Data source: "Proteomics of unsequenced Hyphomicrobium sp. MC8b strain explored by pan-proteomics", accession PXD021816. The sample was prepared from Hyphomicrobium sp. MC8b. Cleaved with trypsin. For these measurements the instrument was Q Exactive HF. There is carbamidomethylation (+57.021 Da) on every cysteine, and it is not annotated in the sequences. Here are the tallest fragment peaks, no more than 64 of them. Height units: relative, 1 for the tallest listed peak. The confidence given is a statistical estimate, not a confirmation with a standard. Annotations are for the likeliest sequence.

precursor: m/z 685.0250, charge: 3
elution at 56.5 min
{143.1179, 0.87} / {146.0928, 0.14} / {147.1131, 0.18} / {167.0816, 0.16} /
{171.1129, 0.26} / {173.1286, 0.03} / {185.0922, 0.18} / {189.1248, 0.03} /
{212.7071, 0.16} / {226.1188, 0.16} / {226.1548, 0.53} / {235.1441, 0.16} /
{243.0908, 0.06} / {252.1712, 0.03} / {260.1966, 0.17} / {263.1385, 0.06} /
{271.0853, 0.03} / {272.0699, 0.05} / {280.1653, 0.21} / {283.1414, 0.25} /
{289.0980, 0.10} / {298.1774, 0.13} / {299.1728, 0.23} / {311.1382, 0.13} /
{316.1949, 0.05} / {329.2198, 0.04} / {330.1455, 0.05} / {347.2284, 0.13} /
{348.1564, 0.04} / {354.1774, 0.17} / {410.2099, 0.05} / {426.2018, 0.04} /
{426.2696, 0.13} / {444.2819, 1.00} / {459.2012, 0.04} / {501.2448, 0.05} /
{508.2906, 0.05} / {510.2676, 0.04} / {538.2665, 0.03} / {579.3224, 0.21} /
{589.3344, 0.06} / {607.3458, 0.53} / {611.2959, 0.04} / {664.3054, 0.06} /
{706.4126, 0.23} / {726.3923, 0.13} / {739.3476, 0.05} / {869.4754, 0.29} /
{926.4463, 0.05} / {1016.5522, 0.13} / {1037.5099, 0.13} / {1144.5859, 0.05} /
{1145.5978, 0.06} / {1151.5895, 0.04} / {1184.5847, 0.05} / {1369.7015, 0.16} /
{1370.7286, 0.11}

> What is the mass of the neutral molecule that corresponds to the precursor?
From (m/z − 1.00728) × 3 we get 2052.053 Da.

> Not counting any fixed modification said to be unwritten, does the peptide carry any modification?
No.

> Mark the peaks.
147.1131 is y1, 260.1966 is y2, 347.2284 is y3, 444.2819 is y4, 607.3458 is y5, 706.4126 is y6, 869.4754 is y7, 1016.5522 is y8, 1369.7015 is y12, 171.1129 is b2, 299.1728 is b3, 459.2012 is b4, 1037.5099 is b10, 1184.5847 is b11, 329.2198 is y3-H2O, 426.2696 is y4-H2O, 589.3344 is y5-H2O, 143.1179 is a2, 167.0816 is PS-H2O internal, 185.0922 is PS internal, 226.1188 is PQ internal, 226.1548 is PK internal, 235.1441 is YV-CO internal, 263.1385 is YV internal, 280.1653 is PSI-H2O internal, 283.1414 is PQG internal, 289.0980 is QC internal, 298.1774 is PSI internal, 311.1382 is FY internal, 330.1455 is YPS-H2O internal, 348.1564 is YPS internal, 354.1774 is PQGA internal, 410.2099 is FYV internal, 426.2018 is YVY internal, 501.2448 is PQGAF internal, 508.2906 is PKPQG internal, 579.3224 is PKPQGA internal, 664.3054 is PQGAFY internal

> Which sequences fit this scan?
GLQCPKPQGAFYVYPSIK (confidence 99%)